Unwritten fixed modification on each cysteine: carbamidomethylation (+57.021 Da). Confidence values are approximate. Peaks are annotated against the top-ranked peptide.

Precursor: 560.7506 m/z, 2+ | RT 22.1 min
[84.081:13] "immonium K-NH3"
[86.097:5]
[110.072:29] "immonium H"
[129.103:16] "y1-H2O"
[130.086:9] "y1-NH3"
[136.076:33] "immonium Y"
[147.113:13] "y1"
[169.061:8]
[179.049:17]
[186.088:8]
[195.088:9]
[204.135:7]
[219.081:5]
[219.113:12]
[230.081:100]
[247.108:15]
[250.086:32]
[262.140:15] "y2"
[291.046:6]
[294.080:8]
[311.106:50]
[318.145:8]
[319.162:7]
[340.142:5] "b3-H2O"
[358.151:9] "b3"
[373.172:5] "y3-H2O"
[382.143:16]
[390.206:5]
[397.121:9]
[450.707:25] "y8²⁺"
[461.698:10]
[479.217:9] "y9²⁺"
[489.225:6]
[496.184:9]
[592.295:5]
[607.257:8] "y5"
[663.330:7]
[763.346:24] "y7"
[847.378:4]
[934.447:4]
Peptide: YGHGVSEEDK (confident, 99%)
Modified residues: none
Formula: C47H69N13O19
Mass error: +3.0 ppm
Protein match: Contactin-1 (Cntn1, P12960)
Residues: 28-37
Neutral mass: 1119.487 Da
Stretches of unproven order: G4-V5, S6-E8

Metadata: Source species: Mus musculus. Recorded for this sample: genotype: wild type. The sample was digested using trypsin. Acquisition details: instrument Q Exactive Plus, fragmentation HCD.